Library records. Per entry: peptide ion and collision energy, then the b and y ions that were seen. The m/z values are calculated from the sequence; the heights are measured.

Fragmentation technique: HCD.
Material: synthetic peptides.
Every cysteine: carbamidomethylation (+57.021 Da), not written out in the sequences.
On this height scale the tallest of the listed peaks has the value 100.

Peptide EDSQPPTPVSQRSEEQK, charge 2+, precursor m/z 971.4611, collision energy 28
741.881	100	y13 2+
849.426	32	y15 2+
1187.601	9	y10
1482.755	9	y13

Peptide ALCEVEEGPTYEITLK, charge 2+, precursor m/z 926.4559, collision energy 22
147.113	7	y1
185.128	2	b2
260.197	6	y2
345.159	15	b3
361.245	23	y3
474.202	28	b4
474.329	8	y4
573.270	43	b5
603.371	13	y5
702.313	28	b6
766.435	4	y6
831.355	54	b7
834.395	50	y14 2+
888.377	28	b8
890.937	2	y15 2+
964.535	49	y8
1021.556	100	y9
1150.599	40	y10
1249.541	4	b11
1279.642	58	y11
1378.710	18	y12
1491.667	4	b13
1507.753	6	y13
1592.715	1	b14

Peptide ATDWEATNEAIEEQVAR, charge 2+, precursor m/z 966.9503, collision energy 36
173.092	16	b2
175.119	45	y1
246.156	22	y2
288.119	30	b3
345.224	17	y3
473.283	40	y4
474.198	16	b4
602.326	51	y5
603.241	14	b5
674.278	7	b6
731.368	69	y6
844.452	49	y7
915.489	90	y8
1044.532	43	y9
1158.575	65	y10
1259.623	88	y11
1330.660	100	y12
1459.702	37	y13
1645.782	4	y14